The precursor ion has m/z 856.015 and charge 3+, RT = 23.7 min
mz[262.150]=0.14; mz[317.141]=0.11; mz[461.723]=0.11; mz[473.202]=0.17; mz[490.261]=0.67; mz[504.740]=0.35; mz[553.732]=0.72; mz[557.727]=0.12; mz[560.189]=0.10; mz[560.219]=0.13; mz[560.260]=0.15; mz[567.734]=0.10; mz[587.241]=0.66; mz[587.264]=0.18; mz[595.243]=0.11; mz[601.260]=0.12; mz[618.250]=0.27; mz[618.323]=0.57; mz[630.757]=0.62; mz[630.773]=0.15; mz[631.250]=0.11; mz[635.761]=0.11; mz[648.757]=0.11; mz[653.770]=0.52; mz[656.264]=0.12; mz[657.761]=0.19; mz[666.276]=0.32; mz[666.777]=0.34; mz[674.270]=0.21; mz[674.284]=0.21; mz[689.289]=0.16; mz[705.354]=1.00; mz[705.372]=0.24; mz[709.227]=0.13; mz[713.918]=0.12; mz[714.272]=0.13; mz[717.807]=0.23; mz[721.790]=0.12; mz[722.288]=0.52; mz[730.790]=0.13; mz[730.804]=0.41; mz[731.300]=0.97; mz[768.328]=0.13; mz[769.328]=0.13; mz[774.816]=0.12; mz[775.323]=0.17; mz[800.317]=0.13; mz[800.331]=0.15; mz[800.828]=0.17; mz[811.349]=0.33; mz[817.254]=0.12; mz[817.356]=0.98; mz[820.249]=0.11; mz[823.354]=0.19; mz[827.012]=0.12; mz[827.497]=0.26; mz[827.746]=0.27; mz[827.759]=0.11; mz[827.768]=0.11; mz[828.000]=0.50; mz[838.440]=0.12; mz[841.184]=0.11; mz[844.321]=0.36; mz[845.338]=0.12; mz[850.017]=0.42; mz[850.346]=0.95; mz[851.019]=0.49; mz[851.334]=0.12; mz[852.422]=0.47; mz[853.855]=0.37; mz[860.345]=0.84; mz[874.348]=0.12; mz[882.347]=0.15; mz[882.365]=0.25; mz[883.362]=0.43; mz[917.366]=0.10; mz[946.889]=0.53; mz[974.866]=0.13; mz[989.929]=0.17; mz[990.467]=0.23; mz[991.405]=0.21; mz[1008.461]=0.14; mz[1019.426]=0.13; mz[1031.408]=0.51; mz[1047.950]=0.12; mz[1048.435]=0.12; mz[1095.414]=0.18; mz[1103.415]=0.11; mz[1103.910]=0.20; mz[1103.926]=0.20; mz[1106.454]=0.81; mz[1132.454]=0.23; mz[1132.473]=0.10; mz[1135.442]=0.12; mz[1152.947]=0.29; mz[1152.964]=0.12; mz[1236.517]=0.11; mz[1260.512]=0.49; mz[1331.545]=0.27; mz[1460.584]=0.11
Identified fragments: y(2) at 262.15, y(4) at 490.26, y(5) at 618.32, y(6) at 705.35, y(7) at 852.42, y(8) at 1019.43, y(9) at 1106.45, y(9) 2+ at 553.73, y(10) 2+ at 618.25, y(11) 2+ at 653.77, y(12) 2+ at 689.29, y(13) 2+ at 717.81, y(14) 2+ at 768.33, y(16) 2+ at 853.86, y(18) 2+ at 946.89, b(5) at 473.20, b(6) at 587.24, b(7) at 674.27, b(8) at 731.30, b(9) at 860.35, b(10) at 917.37, b(11) at 1031.41, b(12) at 1132.45, b(14) at 1260.51, b(15) at 1331.55, b(16) at 1460.58, y(9)-H3PO4 at 1008.46, y(9)-H3PO4 2+ at 504.74, y(16)-NH3 2+ at 845.34, b(7)-H2O at 656.26, b(8)-NH3 at 714.27, prec-H3PO4 3+ at 823.35, prec-H2O 3+ at 850.02, prec-NH3 3+ at 850.35
Shortlist: {"AADSQNSGEGNTGAAESS[Phospho]FSQEVSR": "95%"}
PTMs: phosphorylation on S18 | Explained intensity: 50% | Bond coverage: 18 of 24 | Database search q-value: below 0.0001 | Protein match: Nucleoprotein TPR (TPR, P12270) | Organism: Homo sapiens | Observed mass: 2565.023 Da | Order not fixed by the main ion series: A1-Q5, E22-V23, S24-R25

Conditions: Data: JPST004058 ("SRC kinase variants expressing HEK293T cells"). Sample from Homo sapiens. Sample details: strain: HEK293T; material: cell lysate; extract: TiO2 phosphopeptide enrichment. Digestion of the proteins employed trypsin.